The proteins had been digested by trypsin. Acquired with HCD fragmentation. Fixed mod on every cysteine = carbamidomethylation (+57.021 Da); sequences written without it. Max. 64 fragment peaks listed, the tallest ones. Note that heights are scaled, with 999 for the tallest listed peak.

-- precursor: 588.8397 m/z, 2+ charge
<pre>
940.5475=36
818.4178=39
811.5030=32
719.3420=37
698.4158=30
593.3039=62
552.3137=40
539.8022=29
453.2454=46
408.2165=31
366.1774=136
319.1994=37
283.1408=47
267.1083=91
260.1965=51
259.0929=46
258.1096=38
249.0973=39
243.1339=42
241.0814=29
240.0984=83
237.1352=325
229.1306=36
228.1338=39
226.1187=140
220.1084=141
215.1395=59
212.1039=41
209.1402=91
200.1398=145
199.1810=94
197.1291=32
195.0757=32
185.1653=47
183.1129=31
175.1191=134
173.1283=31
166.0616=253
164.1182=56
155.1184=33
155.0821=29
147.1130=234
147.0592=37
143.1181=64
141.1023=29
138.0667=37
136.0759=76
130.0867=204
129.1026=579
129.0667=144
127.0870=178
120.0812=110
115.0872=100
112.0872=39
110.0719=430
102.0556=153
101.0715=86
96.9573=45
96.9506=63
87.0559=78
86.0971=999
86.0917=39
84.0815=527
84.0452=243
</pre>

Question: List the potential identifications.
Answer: VHELGGPQVLK (0.99)

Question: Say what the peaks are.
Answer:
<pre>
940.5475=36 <y9>
818.4178=39 <b8>
811.5030=32 <y8>
719.3420=37 <?>
698.4158=30 <y7>
593.3039=62 <b6>
552.3137=40 <?>
539.8022=29 <?>
453.2454=46 <?>
408.2165=31 <?>
366.1774=136 <b3>
319.1994=37 <?>
283.1408=47 <internal-GPQ>
267.1083=91 <?>
260.1965=51 <y2>
259.0929=46 <?>
258.1096=38 <?>
249.0973=39 <?>
243.1339=42 <?>
241.0814=29 <?>
240.0984=83 <?>
237.1352=325 <b2>
229.1306=36 <?>
228.1338=39 <internal-LGG>
226.1187=140 <?>
220.1084=141 <?>
215.1395=59 <?>
212.1039=41 <internal-GGP>
209.1402=91 <a2>
200.1398=145 <?>
199.1810=94 <?>
197.1291=32 <?>
195.0757=32 <?>
185.1653=47 <?>
183.1129=31 <?>
175.1191=134 <?>
173.1283=31 <?>
166.0616=253 <?>
164.1182=56 <?>
155.1184=33 <?>
155.0821=29 <?>
147.1130=234 <y1>
147.0592=37 <?>
143.1181=64 <?>
141.1023=29 <?>
138.0667=37 <?>
136.0759=76 <?>
130.0867=204 <y1-NH3>
129.1026=579 <y1-H2O>
129.0667=144 <?>
127.0870=178 <?>
120.0812=110 <?>
115.0872=100 <?>
112.0872=39 <?>
110.0719=430 <immonium H>
102.0556=153 <immonium E>
101.0715=86 <immonium Q>
96.9573=45 <?>
96.9506=63 <?>
87.0559=78 <?>
86.0971=999 <immonium L/I>
86.0917=39 <?>
84.0815=527 <immonium K-NH3>
84.0452=243 <immonium E-H2O>
</pre>